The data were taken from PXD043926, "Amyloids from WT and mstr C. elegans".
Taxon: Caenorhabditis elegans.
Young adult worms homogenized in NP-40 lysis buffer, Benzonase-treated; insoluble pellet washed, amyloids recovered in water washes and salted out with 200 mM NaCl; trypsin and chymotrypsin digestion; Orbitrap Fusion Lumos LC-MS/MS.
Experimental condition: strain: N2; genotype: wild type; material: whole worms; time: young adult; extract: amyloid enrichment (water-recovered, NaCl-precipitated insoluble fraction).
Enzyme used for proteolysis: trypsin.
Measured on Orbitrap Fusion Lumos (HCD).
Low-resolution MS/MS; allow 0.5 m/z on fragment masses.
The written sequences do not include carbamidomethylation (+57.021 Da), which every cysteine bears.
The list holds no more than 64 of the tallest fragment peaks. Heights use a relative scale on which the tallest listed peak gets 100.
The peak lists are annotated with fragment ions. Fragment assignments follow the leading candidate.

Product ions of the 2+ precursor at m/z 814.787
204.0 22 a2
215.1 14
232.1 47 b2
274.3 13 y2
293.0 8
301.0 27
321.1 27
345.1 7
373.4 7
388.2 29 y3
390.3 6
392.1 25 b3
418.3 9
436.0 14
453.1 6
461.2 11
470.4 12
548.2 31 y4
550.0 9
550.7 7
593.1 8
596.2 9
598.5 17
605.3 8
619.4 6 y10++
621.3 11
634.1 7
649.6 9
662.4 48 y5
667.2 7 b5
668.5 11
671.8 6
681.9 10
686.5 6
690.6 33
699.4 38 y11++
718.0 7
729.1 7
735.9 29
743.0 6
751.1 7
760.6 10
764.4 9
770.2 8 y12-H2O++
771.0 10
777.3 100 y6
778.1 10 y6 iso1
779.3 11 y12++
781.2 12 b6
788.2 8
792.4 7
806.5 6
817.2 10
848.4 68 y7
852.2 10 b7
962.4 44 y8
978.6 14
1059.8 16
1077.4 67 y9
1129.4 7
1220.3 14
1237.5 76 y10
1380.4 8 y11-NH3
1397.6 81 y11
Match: ACCCDNADNCNVR
Chance of being right: 99%
Elemental formula: C57H93N23O25S4; Bond coverage: 11 of 12; Source protein: ET module (gfi-1, Q94246); Position in protein: 1171-1183; Organism: Caenorhabditis elegans; Neutral mass: 1627.559 Da; Order not fixed by the main ion series: V12-R13